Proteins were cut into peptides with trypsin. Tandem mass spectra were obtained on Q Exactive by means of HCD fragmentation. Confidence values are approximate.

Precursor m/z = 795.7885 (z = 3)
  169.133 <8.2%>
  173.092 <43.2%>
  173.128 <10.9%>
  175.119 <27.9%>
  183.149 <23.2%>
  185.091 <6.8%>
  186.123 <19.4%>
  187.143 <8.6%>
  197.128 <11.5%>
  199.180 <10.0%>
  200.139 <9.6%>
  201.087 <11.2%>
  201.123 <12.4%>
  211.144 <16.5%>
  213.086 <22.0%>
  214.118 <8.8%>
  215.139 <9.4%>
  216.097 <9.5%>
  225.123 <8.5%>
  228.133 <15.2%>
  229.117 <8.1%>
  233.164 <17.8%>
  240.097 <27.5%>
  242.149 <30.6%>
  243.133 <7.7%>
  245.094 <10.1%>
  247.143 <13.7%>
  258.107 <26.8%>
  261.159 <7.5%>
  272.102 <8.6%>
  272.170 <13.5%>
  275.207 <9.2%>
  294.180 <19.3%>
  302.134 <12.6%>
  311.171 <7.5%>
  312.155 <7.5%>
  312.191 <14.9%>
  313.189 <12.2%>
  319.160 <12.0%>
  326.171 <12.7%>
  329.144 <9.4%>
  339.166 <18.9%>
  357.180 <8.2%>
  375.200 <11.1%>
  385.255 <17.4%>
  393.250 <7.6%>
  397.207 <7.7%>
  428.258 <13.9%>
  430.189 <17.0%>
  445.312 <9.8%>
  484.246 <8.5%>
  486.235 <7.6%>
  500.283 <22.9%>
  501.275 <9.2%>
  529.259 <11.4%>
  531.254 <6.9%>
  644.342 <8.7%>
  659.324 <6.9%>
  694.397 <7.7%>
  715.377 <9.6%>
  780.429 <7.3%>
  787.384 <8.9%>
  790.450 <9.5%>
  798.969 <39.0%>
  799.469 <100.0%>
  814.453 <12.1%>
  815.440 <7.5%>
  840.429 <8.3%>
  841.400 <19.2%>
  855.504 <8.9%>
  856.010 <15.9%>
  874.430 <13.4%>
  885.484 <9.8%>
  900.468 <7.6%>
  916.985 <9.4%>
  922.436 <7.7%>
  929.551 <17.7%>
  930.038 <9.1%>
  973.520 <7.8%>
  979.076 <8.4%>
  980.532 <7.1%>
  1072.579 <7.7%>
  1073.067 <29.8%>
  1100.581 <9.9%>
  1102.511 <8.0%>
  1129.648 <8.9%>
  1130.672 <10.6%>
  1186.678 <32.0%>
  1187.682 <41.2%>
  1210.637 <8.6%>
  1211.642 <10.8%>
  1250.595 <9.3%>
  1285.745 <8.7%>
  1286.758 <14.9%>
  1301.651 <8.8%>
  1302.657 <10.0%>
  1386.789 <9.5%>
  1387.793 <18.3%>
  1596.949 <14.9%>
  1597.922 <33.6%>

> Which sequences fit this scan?
TAEQVFIPLTVGGGIQSLEGIKK, probability 99%

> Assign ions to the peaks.
173.092 b2+
1187.682 y12+ M+1
798.969 y16++
1186.678 y12+
430.189 b4+
856.010 y17++ M+1
302.134 b3+
529.259 b5+
445.312 y4+
1386.789 y14+
790.450 y16-NH3++
275.207 y2+
1129.648 y11+
855.504 y17++
1285.745 y13+

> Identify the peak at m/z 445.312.
The peak at m/z 445.312 belongs to y4+, i.e. the last 4 residues (GIKK), charge 1+.

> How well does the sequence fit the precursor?
theoretical_mz=795.7844; error=+5.1 ppm.

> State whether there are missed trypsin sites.
Cleavage did not occur after K22; the total is 1.